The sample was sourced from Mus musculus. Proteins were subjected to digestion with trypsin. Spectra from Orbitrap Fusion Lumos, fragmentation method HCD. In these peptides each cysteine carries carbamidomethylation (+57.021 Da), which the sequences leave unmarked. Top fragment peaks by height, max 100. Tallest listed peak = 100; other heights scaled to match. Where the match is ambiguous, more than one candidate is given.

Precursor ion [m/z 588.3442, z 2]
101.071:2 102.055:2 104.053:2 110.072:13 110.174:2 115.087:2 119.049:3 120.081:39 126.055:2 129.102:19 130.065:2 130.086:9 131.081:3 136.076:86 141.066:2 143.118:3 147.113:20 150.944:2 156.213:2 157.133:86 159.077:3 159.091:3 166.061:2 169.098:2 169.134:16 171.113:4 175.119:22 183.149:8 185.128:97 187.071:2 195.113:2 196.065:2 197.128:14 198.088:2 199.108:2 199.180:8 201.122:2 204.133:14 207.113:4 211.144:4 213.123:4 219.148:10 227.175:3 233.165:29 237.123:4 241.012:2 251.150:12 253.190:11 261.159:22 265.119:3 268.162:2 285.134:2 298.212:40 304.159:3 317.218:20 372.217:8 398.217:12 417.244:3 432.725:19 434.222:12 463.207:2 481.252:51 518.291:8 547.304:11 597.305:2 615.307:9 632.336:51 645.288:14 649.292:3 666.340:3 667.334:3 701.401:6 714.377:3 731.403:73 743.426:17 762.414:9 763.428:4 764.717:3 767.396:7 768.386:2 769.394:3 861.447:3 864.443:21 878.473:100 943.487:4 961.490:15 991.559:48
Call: ALLFVNTLER (confidence 99%)
Mods: none
Elemental formula: C54H90N14O15
From protein: Probable ATP-dependent RNA helicase DDX56 (Ddx56, Q9D0R4)
Location: 261-270
Organism: Mus musculus
Ions assigned: imm E (102.055); imm F (120.081); a_2 (157.133); y_1 (175.119); b_2 (185.128); int(LL-CO) (199.180); int(LL) (227.175); int(LF-CO) (233.165); int(LF) (261.159); b_3 (298.212); y_2 (304.159); y_3 (417.244); y_4 (518.291); y_5-NH3 (615.307); y_5 (632.336); y_6-NH3 (714.377); y_6 (731.403); y_7-NH3 (861.447); y_7 (878.473); y_8 (991.559)